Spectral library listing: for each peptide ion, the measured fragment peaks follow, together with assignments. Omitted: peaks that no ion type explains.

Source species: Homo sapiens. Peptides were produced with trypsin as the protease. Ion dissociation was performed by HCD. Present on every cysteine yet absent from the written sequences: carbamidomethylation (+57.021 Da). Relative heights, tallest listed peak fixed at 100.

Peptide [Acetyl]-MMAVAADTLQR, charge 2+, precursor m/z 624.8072
143.118:4% internal AV-CO, 146.064:2% a(1), 158.092:2% y(1)-NH3, 171.113:4% internal AV, 174.058:2% b(1)
175.090:6% internal MA-CO, 175.119:13% y(1), 203.085:10% internal MA, 242.150:3% internal LQ, 258.108:1% internal AAD
277.104:2% a(2), 286.151:6% y(2)-NH3, 288.117:1% internal ADT, 302.153:4% internal MAV, 303.179:7% y(2)
305.099:100% b(2), 348.141:2% a(3), 359.157:2% internal AADT, 376.136:79% b(3), 399.235:1% y(3)-NH3
416.263:4% y(3), 447.210:1% a(4), 475.205:17% b(4), 499.299:1% y(4)-H2O, 517.310:40% y(4)
546.241:4% b(5), 614.325:1% y(5)-H2O, 615.315:1% y(5)-NH3, 632.336:19% y(5), 685.364:3% y(6)-H2O
686.353:2% y(6)-NH3, 703.373:31% y(6), 756.399:4% y(7)-H2O, 757.388:3% y(7)-NH3, 774.410:60% y(7)
855.470:1% y(8)-H2O, 873.479:21% y(8), 944.515:8% y(9)
How sure: 99%

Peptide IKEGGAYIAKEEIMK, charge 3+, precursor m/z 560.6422
129.103:100% y(1)-H2O, 130.086:7% y(1)-NH3, 136.076:3% immonium Y, 147.113:10% y(1), 185.129:1% internal IA
225.160:1% b(2)-NH3, 240.135:2% internal KE-H2O, 242.186:18% b(2), 258.145:1% internal KE, 278.154:9% y(2)
371.230:9% b(3), 391.237:3% y(3), 520.280:3% y(4), 649.325:8% y(5), 655.338:2% y(12)^2
702.353:2% b(7)-NH3, 719.372:7% b(7), 719.866:19% y(13)^2, 777.418:5% y(6), 783.905:6% y(14)^2
848.449:15% y(7), 961.538:6% y(8)
How sure: 99%

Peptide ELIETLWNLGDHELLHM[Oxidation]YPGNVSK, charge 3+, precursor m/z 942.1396
200.140:35% internal NL-CO, 215.139:82% a(2), 225.123:15% b(2)-H2O, 228.134:13% internal NL, 234.145:14% y(2)
243.134:100% b(2), 326.171:27% internal IET-H2O, 338.209:17% b(3)-H2O, 344.182:19% internal IET, 356.218:21% b(3)
568.300:27% b(5)-H2O, 586.316:13% b(5), 601.332:68% y(6), 681.389:9% b(6)-H2O, 764.392:21% y(7)
770.882:13% y(13)^2, 847.433:12% y(8)-CH4SO, 856.908:21% y(15)^2, 911.427:16% y(8), 913.446:16% y(16)^2
936.468:11% parent-NH3^3, 938.469:12% y(17)-CH4SO^2, 970.473:38% y(17)^2, 984.489:12% y(9)-CH4SO, 1031.516:24% y(18)-CH4SO^2
1048.490:23% y(9), 1063.513:54% y(18)^2, 1088.053:10% y(19)-CH4SO^2, 1120.051:19% y(19)^2, 1138.576:17% y(20)-CH4SO^2
1161.578:13% y(10), 1162.573:13% y(10) M+1, 1170.579:31% y(20)^2, 1203.106:11% y(21)-CH4SO^2, 1203.601:18% y(21)-CH4SO^2 M+1
1226.096:10% y(21)-H2O^2, 1226.592:18% y(21)-NH3^2, 1235.108:24% y(21)^2, 1291.652:15% y(22)^2
How sure: 99%